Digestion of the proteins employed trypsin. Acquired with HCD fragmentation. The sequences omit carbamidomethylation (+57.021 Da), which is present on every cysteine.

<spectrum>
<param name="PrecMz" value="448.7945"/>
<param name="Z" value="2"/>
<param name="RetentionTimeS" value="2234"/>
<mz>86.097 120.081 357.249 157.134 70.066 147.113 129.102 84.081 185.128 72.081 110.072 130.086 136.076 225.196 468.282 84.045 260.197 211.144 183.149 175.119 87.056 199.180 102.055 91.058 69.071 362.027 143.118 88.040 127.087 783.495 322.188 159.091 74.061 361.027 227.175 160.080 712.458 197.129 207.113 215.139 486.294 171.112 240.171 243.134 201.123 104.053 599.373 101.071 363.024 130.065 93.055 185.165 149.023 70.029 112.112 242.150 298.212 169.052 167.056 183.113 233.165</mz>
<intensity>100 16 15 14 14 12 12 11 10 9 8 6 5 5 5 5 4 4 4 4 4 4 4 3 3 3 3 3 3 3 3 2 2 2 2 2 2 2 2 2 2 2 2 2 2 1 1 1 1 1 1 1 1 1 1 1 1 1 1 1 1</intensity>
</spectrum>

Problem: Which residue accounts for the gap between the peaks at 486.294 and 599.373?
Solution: The gap comes to 113.079. The residue that fits is leucine or isoleucine (L/I), residue mass 113.084.

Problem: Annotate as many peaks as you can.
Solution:
immonium L/I: 86.097
y(3): 357.249
a(2): 157.134
immonium P: 70.066
y(1): 147.113
y(1)-H2O: 129.102
immonium K-NH3: 84.081
b(2): 185.128
y(1)-NH3: 130.086
y(4)-H2O: 468.282
immonium E-H2O: 84.045
y(2): 260.197
internal PL: 211.144
internal PL-CO: 183.149
internal LI-CO: 199.180
immonium E: 102.055
y(7): 783.495
internal LI: 227.175
y(6): 712.458
internal IE-CO: 215.139
y(4): 486.294
internal IE: 243.134
y(5): 599.373
b(3): 298.212

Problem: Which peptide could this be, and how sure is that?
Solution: IALIEPLK (confident, 99%)

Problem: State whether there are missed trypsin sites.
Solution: None present.